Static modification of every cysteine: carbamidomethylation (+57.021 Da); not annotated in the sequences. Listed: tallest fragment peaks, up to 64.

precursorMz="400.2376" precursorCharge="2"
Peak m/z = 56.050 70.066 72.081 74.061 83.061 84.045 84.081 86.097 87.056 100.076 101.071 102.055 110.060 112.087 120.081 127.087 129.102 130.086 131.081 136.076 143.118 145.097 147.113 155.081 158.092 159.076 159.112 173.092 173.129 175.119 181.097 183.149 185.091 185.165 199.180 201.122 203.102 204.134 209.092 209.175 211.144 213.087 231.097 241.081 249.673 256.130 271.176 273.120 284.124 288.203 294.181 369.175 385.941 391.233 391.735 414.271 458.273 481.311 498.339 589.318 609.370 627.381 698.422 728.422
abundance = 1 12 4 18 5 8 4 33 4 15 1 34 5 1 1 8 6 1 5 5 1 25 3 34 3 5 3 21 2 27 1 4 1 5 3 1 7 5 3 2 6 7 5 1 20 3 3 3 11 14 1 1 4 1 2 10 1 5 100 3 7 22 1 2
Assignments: 175.119 -> y1 +R | 288.203 -> y2 +I | 498.339 -> y4 +PL | 249.673 -> y4(2+) | 627.381 -> y5 +E | 728.422 -> y6 +T | 173.092 -> b2 +AT | 158.092 -> y1-NH3 | 271.176 -> y2-NH3 | 481.311 -> y4-NH3 | 609.370 -> y5-H2O | 155.081 -> b2-H2O | 284.124 -> b3-H2O | 145.097 -> a2 | 391.233 -> parent-H2O(2+) | 183.149 -> int PL-CO | 203.102 -> int TE-CO | 211.144 -> int PL | 213.087 -> int TE-H2O | 231.097 -> int TE | 70.066 -> P immonium | 74.061 -> T immonium | 84.045 -> E-H2O immonium | 86.097 -> L/I immonium | 102.055 -> E immonium | 112.087 -> R-NH3 immonium
Possible sequences:
#1 ATEPLIR (probable)
Modifications: none; Precursor error: +0.9 ppm; Backbone bonds with an ion: 5 of 6; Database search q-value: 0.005; Observed mass: 798.461 Da; Order taken from the database: P4-L5

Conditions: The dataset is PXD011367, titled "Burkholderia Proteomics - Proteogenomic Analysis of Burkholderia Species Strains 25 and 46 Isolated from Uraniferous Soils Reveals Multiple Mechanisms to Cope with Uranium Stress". In terms of species, the sample is from Burkholderia sp. H5.7(2011). The sample: strain: SRS-46; genome: SAMN08567954; material: cells; treatment: untreated (no uranium); dose: 0 µM uranium; time: 1 day; medium: 4 M medium with 0.04% yeast extract. Proteins were proteolysed with trypsin. Note that the instrument was Q Exactive.